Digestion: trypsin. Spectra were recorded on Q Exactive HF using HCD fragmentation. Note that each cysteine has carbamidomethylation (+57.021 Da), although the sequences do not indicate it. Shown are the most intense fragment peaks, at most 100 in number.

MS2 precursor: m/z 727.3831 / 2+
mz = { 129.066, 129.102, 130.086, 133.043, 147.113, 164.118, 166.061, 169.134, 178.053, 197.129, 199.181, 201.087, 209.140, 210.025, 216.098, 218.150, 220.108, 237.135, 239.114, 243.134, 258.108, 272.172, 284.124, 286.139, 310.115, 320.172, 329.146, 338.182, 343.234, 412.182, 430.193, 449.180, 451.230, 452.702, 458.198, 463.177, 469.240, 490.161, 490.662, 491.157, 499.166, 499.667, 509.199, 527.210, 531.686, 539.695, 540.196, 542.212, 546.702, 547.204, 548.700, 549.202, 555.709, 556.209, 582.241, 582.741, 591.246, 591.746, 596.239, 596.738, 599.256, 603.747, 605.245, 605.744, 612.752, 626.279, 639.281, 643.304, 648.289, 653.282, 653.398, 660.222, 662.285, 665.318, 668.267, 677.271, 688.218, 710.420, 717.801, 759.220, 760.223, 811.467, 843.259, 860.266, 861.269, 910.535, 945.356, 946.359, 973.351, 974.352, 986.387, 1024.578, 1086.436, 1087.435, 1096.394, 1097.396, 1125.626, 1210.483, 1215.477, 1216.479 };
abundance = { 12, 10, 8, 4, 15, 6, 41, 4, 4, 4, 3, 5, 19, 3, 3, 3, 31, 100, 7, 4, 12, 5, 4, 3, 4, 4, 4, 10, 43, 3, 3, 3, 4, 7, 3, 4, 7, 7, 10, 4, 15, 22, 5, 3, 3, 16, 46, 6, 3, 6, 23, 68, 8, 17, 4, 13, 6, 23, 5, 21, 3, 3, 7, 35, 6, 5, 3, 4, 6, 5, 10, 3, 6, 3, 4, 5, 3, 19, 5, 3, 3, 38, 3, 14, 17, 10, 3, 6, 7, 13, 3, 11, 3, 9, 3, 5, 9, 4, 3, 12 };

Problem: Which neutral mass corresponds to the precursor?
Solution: 1452.752 Da, from (m/z − 1.00728) × 2.

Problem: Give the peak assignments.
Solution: 147.113 = y1 +K, 343.234 = y3 +PV, 653.398 = y7, 710.420 = y8 +G, 811.467 = y9 +T, 910.535 = y10 +V, 1024.578 = y11 +N, 1125.626 = y12 +T, 129.066 = b2 +GA, 258.108 = b3 +E, 329.146 = b4 +A, 430.193 = b5 +T, 643.304 = b7 +NV, 129.102 = y1-H2O, 130.086 = y1-NH3, 412.182 = b5-H2O, 527.210 = b6-NH3, 626.279 = b7-NH3

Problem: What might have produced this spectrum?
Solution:
1) GAEATNVTGPGGVPVK | 0.90

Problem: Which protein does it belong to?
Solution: Y-box-binding protein 2 (YBX2, Q9Y2T7), residues 154 to 169.

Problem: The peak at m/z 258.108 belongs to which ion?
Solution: The peak at m/z 258.108 is b3: the first 3 residues (GAE), charge 1+.

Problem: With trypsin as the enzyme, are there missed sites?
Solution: The peptide contains none.